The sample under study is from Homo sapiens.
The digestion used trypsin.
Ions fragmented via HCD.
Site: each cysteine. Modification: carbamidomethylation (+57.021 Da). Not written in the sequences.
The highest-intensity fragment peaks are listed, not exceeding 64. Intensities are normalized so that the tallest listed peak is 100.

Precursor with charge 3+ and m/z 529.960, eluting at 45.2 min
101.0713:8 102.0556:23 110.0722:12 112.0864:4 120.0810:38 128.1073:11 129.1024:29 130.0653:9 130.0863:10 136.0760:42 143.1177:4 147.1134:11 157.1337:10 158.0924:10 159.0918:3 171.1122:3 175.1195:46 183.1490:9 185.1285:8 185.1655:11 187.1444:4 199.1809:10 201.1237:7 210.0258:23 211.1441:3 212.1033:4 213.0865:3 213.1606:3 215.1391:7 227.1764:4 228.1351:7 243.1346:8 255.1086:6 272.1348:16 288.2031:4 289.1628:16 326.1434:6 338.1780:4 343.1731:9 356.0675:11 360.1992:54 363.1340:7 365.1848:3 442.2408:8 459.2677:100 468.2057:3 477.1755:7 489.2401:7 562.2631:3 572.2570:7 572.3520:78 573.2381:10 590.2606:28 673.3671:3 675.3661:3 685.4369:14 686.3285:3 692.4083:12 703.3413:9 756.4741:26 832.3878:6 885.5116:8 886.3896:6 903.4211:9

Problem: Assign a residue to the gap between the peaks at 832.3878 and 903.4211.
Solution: The gap equals 71.0333 and corresponds to alanine (A), which has a residue mass of 71.0371.

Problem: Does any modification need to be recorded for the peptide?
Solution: Yes. To be listed: oxidation on M3.

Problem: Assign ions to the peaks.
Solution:
101.0713,immonium Q
102.0556,immonium E
112.0864,immonium R-NH3
143.1177,internal-VA-CO
157.1337,internal-AL-CO
158.0924,y1-NH3
171.1122,internal-VA
175.1195,y1
185.1285,internal-AL
185.1655,internal-LV-CO
199.1809,internal-LL-CO
201.1237,b2
213.1606,internal-LV
215.1391,internal-LE-CO
227.1764,internal-LL
228.1351,internal-NL
243.1346,internal-LE
272.1348,y2-NH3
289.1628,y2
343.1731,y3-NH3
360.1992,y3
363.1340,internal-SM[Oxidation]Q
442.2408,y4-NH3
459.2677,y4
477.1755,internal-SM[Oxidation]QN
562.2631,a5
572.3520,y5
573.2381,b5-NH3
590.2606,b5
685.4369,y6
703.3413,b6
756.4741,y7
832.3878,b7
885.5116,y8
903.4211,b8

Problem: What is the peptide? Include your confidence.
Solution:
#1 ISM[Oxidation]QNLEALLVANR - probable

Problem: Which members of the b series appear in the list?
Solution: b2, b5, b6, b7 and b8.

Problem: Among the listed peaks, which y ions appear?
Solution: y1, y2, y3, y4, y5, y6, y7 and y8.

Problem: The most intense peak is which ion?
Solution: Ion y4 is the peak at m/z 459.2677: the last 4 residues (VANR), charge 1+.